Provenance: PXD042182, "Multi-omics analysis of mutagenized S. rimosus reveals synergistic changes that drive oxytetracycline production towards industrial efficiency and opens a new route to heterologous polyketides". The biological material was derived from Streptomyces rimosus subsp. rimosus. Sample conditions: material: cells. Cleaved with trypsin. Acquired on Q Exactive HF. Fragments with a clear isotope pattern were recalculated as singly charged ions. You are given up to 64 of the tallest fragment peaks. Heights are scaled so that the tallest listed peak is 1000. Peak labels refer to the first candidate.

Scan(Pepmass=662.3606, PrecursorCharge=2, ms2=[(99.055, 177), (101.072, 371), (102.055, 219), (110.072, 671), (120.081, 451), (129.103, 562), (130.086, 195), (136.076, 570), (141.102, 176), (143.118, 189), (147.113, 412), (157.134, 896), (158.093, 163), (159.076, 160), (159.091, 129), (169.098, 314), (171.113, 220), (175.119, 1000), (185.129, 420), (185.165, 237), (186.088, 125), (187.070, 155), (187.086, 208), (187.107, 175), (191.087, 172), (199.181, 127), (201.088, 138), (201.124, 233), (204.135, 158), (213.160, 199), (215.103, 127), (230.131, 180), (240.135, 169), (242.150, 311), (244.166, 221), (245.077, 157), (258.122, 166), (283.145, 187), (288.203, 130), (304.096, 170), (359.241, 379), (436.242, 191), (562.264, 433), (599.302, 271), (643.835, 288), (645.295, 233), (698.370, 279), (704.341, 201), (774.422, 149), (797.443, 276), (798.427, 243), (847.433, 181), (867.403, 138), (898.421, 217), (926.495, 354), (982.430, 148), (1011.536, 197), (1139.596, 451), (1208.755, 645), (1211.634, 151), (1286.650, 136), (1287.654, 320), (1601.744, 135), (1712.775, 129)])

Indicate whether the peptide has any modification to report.
No reportable modification.

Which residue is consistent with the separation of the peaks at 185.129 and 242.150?
Peak-to-peak difference 57.021; matches glycine (G), residue mass 57.021.

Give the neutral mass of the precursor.
1322.707 Da, found by subtracting 1.00728 from the m/z and multiplying the difference by 2.

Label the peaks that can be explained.
147.113 y1 +K, 436.242 y4 +STT, 599.302 y5 +Y, 698.370 y6 +V, 797.443 y7 +V, 1011.536 y9 +DV, 1139.596 y11 +GA, 185.129 b2 +AL, 242.150 b3 +G, 129.103 y1-H2O, 130.086 y1-NH3, 157.134 a2, 136.076 imm(Y)

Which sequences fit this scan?
ALGADVVVYSTTK
Est. probability: 0.99

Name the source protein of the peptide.
Cystathionine gamma-synthase (metB1, A0ABY3YZB0), residues 194 to 206.